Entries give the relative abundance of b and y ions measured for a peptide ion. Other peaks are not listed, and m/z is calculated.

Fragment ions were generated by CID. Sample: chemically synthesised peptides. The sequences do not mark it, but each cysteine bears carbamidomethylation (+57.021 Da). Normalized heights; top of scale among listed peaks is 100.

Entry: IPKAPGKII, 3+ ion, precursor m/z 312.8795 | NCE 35
264.181=2 = y5^2;
346.726=2 = b7^2;
363.747=2 = y7^2;
403.268=1 = b8^2;
412.274=100 = y8^2

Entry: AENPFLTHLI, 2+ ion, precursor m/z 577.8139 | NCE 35
201.087=14 = b2;
245.186=9 = y2;
315.130=21 = b3;
372.226=2 = y6^2;
382.245=9 = y3;
412.183=2 = b4;
420.753=7 = y7^2;
455.725=13 = b8^2;
477.774=100 = y8^2;
483.293=43 = y4;
512.267=73 = b9^2;
542.295=11 = y9^2;
559.251=47 = b5;
596.377=23 = y5;
672.335=25 = b6;
743.445=5 = y6;
773.383=5 = b7;
840.498=64 = y7;
910.442=13 = b8;
954.541=27 = y8;
1023.526=12 = b9

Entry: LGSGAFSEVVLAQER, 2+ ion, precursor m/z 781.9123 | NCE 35
304.162=12 = y2;
315.166=8 = b4;
386.203=8 = b5;
432.220=38 = y3;
472.264=4 = y8^2;
503.257=92 = y4;
515.780=6 = y9^2;
533.272=13 = b6;
589.314=4 = y10^2;
616.341=96 = y5;
620.304=4 = b7;
624.833=4 = y11^2;
653.344=4 = y12^2;
696.859=10 = y13^2;
715.410=88 = y6;
725.370=15 = y14^2;
749.346=31 = b8;
814.478=54 = y7;
848.415=23 = b9;
943.521=40 = y8;
947.483=44 = b10;
1030.553=100 = y9;
1060.567=50 = b11;
1131.604=52 = b12;
1177.621=65 = y10;
1248.658=8 = y11;
1259.663=13 = b13;
1305.680=4 = y12;
1388.706=12 = b14;
1392.712=2 = y13

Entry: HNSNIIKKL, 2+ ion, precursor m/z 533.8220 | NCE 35
252.109=13 = b2;
260.197=31 = y2;
339.141=1 = b3;
388.292=19 = y3;
453.184=4 = b4;
465.293=19 = y8^2;
468.275=100 = b8^2;
501.376=11 = y4;
566.268=20 = b5;
614.460=2 = y5;
679.352=44 = b6;
728.503=2 = y6;
807.447=50 = b7;
815.535=15 = y7;
929.578=14 = y8

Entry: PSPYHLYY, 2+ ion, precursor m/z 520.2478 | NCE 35
182.081=18 = y1;
185.092=23 = b2;
291.637=9 = b5^2;
345.145=45 = y2;
348.179=41 = b6^2;
379.679=4 = y5^2;
428.205=24 = y6^2;
429.711=100 = b7^2;
445.208=7 = b4;
458.229=7 = y3;
471.721=3 = y7^2;
582.267=30 = b5;
595.287=13 = y4;
695.351=67 = b6;
758.351=3 = y5;
855.404=89 = y6;
858.414=27 = b7;
942.436=12 = y7

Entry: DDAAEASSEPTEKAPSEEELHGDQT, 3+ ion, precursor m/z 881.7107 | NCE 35
302.098=10 = b3;
373.135=11 = b4;
502.178=20 = b5;
529.225=1 = y9^2;
557.231=9 = y5;
572.741=2 = y10^2;
573.215=24 = b6;
621.268=58 = y11^2;
656.786=7 = y12^2;
660.247=15 = b7;
666.284=8 = b13^2;
670.315=8 = y6;
701.802=56 = b14^2;
720.834=12 = y13^2;
747.279=7 = b8;
750.328=8 = b15^2;
785.355=4 = y14^2;
793.844=5 = b16^2;
799.358=22 = y7;
835.879=22 = y15^2;
858.366=31 = b17^2;
884.405=2 = y16^2;
922.887=7 = b18^2;
928.401=8 = y8;
948.927=31 = y17^2;
987.408=12 = b19^2;
992.443=58 = y18^2;
1035.958=100 = y19^2;
1043.950=5 = b20^2;
1057.443=7 = y9;
1071.477=93 = y20^2;
1074.422=3 = b11;
1112.480=19 = b21^2;
1135.998=79 = y21^2;
1140.991=3 = b22^2;
1144.475=7 = y10;
1171.517=36 = y22^2;
1198.504=55 = b23^2;
1203.465=12 = b12;
1207.036=7 = y23^2;
1241.528=59 = y11;
1262.533=45 = b24^2;
1264.549=2 = y24^2;
1312.565=5 = y12;
1331.560=2 = b13;
1402.597=30 = b14

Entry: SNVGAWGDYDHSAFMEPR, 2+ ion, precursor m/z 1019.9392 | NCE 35
358.172=2 = b4;
401.214=8 = y3;
429.209=5 = b5;
532.255=13 = y4;
615.289=10 = b6;
626.774=3 = y10^2;
672.310=5 = b7;
679.323=36 = y5;
680.781=9 = b13^2;
684.288=2 = y11^2;
712.799=8 = y12^2;
750.360=27 = y6;
787.337=9 = b8;
805.838=53 = y13^2;
819.836=3 = b15^2;
837.392=52 = y7;
841.357=19 = y14^2;
869.868=76 = y15^2;
884.357=1 = b16^2;
919.402=55 = y16^2;
932.883=4 = b17^2;
950.400=7 = b9;
974.451=65 = y8;
976.423=9 = y17^2;
1065.427=8 = b10;
1089.478=29 = y9;
1202.486=25 = b11;
1252.542=53 = y10;
1289.518=18 = b12;
1360.555=22 = b13;
1367.568=21 = y11;
1424.590=100 = y12;
1507.624=14 = b14;
1610.669=35 = y13;
1638.664=18 = b15;
1681.706=4 = y14;
1738.728=8 = y15;
1767.707=53 = b16;
1864.760=2 = b17

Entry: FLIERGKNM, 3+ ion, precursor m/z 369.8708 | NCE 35
261.160=15 = b2;
303.163=1 = y5^2;
358.708=2 = b6^2;
424.226=100 = y7^2;
479.777=1 = b8^2;
480.768=20 = y8^2

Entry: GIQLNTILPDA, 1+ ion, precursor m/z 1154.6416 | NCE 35
412.255=1 = b4;
627.346=5 = b6;
740.430=29 = b7;
743.393=3 = y7;
853.514=100 = b8;
950.567=3 = b9;
984.536=3 = y9;
1065.594=3 = b10